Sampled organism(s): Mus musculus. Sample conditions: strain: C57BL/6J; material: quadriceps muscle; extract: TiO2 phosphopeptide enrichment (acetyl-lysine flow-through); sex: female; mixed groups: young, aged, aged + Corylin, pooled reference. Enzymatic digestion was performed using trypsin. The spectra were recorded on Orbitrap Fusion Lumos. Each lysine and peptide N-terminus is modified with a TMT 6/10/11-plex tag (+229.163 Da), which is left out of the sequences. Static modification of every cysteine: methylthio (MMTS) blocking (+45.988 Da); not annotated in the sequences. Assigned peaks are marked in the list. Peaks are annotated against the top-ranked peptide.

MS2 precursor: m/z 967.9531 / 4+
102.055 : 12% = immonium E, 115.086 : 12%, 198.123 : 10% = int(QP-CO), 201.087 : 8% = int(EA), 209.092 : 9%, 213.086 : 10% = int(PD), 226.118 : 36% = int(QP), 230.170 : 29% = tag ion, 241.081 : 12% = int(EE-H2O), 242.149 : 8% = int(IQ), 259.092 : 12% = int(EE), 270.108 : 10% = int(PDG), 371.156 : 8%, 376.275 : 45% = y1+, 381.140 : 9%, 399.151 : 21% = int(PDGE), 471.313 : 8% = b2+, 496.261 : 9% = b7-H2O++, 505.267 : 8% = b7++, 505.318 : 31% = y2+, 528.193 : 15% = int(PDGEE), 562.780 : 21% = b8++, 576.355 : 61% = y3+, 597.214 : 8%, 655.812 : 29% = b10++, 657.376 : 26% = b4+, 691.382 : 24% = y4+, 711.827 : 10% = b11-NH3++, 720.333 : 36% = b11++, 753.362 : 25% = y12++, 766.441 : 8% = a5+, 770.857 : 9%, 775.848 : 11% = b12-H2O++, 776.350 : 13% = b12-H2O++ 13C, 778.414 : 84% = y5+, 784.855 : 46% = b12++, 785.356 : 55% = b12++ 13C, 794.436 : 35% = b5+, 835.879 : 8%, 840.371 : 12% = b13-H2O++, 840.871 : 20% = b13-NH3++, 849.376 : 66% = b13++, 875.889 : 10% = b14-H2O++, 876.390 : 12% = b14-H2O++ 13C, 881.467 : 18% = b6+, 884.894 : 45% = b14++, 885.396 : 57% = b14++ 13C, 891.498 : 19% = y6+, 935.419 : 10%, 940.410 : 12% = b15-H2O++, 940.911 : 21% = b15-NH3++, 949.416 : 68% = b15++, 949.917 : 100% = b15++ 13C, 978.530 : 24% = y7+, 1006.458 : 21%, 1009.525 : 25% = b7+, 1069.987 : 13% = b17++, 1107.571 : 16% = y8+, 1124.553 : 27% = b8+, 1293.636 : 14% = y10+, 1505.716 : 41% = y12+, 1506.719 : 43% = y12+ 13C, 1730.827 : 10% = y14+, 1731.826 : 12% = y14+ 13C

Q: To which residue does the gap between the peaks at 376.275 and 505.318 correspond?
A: The two peaks differ by 129.043; this matches glutamate (E), residue mass 129.043.

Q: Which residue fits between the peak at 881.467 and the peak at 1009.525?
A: The gap equals 128.058 and corresponds to glutamine (Q), which has a residue mass of 128.059.

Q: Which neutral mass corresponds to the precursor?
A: 3867.783 Da, which is the difference m/z − 1.00728 multiplied by 4.

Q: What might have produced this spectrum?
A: LQGEHSQN(+0.98)GEEEEAEIQPQPDGEESISDAEK
Certainty: 0.99